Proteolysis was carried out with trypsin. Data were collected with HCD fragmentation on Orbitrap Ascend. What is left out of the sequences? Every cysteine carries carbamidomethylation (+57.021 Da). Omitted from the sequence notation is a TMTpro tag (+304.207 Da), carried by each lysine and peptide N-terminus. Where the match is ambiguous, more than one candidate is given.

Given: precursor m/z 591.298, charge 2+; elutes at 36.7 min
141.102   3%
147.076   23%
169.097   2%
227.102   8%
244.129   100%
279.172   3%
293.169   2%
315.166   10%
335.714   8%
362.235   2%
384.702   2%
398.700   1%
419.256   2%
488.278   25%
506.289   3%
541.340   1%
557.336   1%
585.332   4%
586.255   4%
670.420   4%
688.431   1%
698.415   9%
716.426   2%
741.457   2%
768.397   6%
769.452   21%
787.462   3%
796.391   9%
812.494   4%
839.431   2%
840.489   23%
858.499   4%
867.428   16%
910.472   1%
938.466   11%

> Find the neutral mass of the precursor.
Neutral mass: 1180.581 Da; formula: (m/z − 1.00728) × 2.

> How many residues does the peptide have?
Number of residues: 9.

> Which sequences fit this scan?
{"GGS[+79.9663]PLAAPQ": "99%"}

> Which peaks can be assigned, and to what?
  141.102 internal-AP-CO
  147.076 y1
  169.097 internal-AP
  227.102 y2-NH3
  244.129 y2
  315.166 y3
  362.235 b1
  419.256 b2
  488.278 b3-H3PO4
  585.332 b4-H3PO4
  586.255 b3
  698.415 b5-H3PO4
  768.397 a5
  769.452 b6-H3PO4
  796.391 b5
  839.431 a6
  840.489 b7-H3PO4
  867.428 b6
  910.472 a7
  938.466 b7

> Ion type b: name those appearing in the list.
b1, b2, b3, b5, b6 and b7.